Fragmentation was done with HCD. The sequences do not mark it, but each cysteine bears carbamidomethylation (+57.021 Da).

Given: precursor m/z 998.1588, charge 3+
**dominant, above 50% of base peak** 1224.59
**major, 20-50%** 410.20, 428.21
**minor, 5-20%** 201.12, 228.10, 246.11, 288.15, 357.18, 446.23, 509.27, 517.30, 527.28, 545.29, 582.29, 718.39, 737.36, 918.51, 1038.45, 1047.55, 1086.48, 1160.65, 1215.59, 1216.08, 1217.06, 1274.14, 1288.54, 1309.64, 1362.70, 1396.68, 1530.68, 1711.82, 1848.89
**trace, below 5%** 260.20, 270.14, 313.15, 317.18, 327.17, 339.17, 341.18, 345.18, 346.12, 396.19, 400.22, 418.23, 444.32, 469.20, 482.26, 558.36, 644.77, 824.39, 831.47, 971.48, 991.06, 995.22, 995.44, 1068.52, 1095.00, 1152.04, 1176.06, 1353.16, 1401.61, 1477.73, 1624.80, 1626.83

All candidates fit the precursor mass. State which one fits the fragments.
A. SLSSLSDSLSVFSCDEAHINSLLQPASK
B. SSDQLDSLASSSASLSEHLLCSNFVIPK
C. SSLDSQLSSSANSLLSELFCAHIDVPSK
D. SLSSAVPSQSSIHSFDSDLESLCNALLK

(D)
The counts of b and y ions that match are 5 for A, 1 for B, 4 for C and 24 for D.

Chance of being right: 0.99
Fragment annotation:
b2	201.12
int(SSA-18)	228.10
int(SSA)	246.11
y2	260.20
b3-18	270.14
b3	288.15
int(PSQ)	313.15
int(SSAV)	345.18
int(CNA)	346.12
b4-18	357.18
a5	418.23
b5-18	428.21
y4	444.32
b5	446.23
a6	517.30
b6-18	527.28
b6	545.29
y5	558.36
y6	718.39
y7	831.47
y8	918.51
y9	1047.55
y19(2+)	1068.52
y10	1160.65
y21(2+)	1176.06
y22-18(2+)	1215.59
y22-17(2+)	1216.08
y22(2+)	1224.59
y23(2+)	1274.14
y24(2+)	1309.64
y25(2+)	1353.16
y12	1362.70
y26(2+)	1396.68
y13	1477.73
y14	1624.80
y15	1711.82
y16	1848.89